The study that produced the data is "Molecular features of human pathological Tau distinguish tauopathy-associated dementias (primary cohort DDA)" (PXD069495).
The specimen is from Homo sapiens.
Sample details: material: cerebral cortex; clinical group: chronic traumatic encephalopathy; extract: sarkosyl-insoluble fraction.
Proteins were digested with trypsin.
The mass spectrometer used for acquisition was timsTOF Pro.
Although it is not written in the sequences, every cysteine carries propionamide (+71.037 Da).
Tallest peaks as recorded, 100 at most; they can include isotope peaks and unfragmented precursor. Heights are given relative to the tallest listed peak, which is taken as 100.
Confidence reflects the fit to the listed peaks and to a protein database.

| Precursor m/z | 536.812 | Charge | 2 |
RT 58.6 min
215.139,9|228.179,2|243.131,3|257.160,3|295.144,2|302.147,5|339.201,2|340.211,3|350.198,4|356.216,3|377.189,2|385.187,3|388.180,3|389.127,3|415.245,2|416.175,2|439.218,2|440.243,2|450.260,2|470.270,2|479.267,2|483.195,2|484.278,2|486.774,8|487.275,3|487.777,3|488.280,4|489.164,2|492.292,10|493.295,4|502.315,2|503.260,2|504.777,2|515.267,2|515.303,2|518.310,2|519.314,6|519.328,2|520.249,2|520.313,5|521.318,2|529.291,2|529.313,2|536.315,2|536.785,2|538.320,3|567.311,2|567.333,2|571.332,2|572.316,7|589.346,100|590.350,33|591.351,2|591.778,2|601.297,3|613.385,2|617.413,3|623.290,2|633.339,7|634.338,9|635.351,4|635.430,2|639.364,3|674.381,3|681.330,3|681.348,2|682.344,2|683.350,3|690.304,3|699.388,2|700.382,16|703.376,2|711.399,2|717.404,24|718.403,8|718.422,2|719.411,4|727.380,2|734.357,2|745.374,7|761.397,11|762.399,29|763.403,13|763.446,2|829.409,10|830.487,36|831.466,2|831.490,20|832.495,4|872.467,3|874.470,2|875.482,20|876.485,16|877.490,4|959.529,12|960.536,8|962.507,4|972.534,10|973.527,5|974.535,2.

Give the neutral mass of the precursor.
1071.609 Da, where the mass equals 2 times (m/z − 1.00728).

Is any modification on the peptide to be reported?
No reportable modification.

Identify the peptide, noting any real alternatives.
LEIQPGFIR, probability 99%

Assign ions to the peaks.
ion	m/z
a2	215.14
b2	243.13
int PGF	302.15
int IQP	339.20
b3	356.22
b4	484.28
y4	492.29
y4 isotope	493.30
y5-17	572.32
y5	589.35
y5 isotope	590.35
y5 2nd isotope	591.35
y6-17	700.38
y6	717.40
y6 isotope	718.40
y6 2nd isotope	719.41
y7	830.49
y7 isotope	831.49
y7 2nd isotope	832.50
y8	959.53
y8 isotope	960.54

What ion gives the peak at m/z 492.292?
What appears at m/z 492.292 is y4, namely the last 4 residues (GFIR), charge 1+.